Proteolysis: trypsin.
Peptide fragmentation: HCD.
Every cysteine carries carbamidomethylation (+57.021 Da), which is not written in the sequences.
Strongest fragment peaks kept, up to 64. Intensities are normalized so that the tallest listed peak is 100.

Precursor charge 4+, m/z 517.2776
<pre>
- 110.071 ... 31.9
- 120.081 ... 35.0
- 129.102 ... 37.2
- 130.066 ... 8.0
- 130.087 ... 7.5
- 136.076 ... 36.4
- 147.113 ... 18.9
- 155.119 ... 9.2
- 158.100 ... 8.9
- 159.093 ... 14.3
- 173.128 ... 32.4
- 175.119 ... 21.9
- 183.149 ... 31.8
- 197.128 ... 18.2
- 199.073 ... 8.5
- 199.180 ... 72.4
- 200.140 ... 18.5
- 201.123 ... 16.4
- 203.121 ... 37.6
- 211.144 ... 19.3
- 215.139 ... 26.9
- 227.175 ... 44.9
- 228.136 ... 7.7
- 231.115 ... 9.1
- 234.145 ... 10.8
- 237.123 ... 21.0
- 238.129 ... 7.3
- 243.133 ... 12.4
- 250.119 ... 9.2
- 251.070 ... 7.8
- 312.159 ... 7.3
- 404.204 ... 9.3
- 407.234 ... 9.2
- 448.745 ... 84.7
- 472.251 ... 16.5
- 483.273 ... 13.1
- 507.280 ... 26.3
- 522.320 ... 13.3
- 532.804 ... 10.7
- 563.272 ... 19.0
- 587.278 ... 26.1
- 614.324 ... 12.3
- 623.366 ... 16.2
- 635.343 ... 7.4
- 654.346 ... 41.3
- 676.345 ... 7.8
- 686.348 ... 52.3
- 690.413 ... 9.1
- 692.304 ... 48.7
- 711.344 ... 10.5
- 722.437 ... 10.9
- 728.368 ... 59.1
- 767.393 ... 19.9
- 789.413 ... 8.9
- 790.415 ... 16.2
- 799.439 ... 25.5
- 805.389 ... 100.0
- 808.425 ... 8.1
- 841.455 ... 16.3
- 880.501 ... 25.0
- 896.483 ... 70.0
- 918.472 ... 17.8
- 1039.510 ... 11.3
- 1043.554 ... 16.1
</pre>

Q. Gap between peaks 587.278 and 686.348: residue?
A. Gap: 99.070 | Match: valine (V) | Residue mass: 99.068

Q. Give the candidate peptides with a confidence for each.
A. NLRETNLESLPLVDTHSK
Match confidence: 99%
Competing matches: none close

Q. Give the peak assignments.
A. 147.113 -> y1 +K, 234.145 -> y2 +S, 472.251 -> y4 +TH, 587.278 -> y5 +D, 686.348 -> y6 +V, 896.483 -> y8 +PL, 448.745 -> y8(2+), 228.136 -> b2 +NL, 614.324 -> b5 +RET, 728.368 -> b6 +N, 841.455 -> b7 +L, 129.102 -> y1-H2O, 130.087 -> y1-NH3, 711.344 -> b6-NH3, 1039.510 -> b9-H2O, 789.413 -> b14-NH3(2+), 200.140 -> a2, 110.071 -> immonium H

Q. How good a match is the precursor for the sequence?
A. The calculated m/z comes out at 517.2774, for an error of +0.4 ppm.

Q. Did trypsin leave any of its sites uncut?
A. 1, on the C-terminal side of R3.